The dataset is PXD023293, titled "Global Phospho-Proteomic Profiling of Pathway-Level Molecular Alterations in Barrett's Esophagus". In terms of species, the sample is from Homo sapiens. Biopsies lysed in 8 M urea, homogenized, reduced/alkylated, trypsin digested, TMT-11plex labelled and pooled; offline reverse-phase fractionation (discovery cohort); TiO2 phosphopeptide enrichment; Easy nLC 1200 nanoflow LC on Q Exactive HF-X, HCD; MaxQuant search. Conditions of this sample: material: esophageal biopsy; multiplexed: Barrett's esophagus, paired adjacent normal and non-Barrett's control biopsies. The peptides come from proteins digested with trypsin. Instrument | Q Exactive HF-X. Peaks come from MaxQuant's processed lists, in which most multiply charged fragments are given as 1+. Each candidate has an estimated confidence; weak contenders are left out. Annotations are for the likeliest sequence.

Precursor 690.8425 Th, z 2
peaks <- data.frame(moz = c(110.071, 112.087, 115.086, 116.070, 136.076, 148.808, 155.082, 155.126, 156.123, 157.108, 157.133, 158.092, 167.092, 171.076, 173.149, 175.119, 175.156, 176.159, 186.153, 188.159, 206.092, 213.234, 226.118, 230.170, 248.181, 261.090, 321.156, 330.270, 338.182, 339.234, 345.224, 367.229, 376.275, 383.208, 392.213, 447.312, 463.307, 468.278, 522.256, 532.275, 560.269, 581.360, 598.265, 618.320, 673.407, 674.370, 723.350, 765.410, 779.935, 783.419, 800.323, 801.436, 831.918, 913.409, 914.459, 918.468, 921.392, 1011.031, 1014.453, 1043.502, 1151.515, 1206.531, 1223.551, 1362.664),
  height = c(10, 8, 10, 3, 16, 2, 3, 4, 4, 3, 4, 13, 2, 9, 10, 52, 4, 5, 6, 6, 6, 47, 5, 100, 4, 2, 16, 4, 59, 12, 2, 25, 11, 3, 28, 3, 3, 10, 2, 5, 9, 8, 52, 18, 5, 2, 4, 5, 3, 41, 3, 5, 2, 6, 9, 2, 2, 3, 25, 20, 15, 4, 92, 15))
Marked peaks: 175.119 = y(1), 338.182 = y(2), 598.265 = y(4), 800.323 = y(6), 913.409 = y(7), 1014.453 = y(8), 367.229 = b(1), 468.278 = b(2), 581.360 = b(3), 783.419 = b(5), 392.213 = b(5)^2+, 914.459 = b(6), 1043.502 = b(7), 522.256 = b(7)^2+, 157.108 = y(1)-18, 158.092 = y(1)-17, 321.156 = y(2)-17, 765.410 = b(5)-18, 383.208 = b(5)-18^2+, 339.234 = a(1), 261.090 = int(ME), 110.071 = H immonium, 112.087 = R-17 immonium, 136.076 = Y immonium, 230.170 = tag ion
Possible sequences:
  (tmt)-HTLSDMEYR - almost certain, 99%
Modifications: a TMT 6/10/11-plex tag on the N-terminus; Bond coverage: 7 of 8; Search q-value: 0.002; From protein: Protein POF1B (POF1B, Q8WVV4); Residues: 410-418; Order not shown by the fragments: S4-D5